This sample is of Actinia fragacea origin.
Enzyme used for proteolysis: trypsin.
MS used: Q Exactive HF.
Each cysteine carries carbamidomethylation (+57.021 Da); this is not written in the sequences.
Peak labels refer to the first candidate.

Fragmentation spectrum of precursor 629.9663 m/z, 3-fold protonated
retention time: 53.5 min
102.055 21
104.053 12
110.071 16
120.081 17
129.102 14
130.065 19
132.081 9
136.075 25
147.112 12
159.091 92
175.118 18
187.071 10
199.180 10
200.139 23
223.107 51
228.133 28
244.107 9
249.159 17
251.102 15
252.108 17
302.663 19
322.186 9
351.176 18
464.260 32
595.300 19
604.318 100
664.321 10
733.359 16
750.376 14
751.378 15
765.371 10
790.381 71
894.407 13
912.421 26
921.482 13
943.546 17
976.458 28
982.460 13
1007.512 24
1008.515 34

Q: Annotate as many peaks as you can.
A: 604.318 (y5); 159.091 (Imm-W); 790.381 (y7); 464.260 (b4); 976.458 (y8); 912.421 (b8); 102.055 (Imm-E); 595.300 (b5); 302.663 (y5++); 351.176 (b3); 175.118 (y1); 120.081 (Imm-F); 252.108 (b2); 733.359 (y6); 110.071 (Imm-H); 894.407 (b8-H2O); 104.053 (Imm-M); 765.371 (b7-H2O); 187.071 (internal-GE); 664.321 (b6-H2O); 244.107 (internal-WG); 322.186 (y2)

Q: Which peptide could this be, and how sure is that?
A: HNVLMSTEWGEPNAFR
Confidence in the match: 99%

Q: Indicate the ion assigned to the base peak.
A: The peak at m/z 604.318 comes from y5, that is, the last 5 residues (PNAFR), charge 1+.

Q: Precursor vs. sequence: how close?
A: Theory gives m/z 629.9651; the error is then +2.0 ppm.

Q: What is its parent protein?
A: Methanethiol oxidase (LOC116301526, A0A6P8IIG1, Actinia tenebrosa), residues 204 to 219.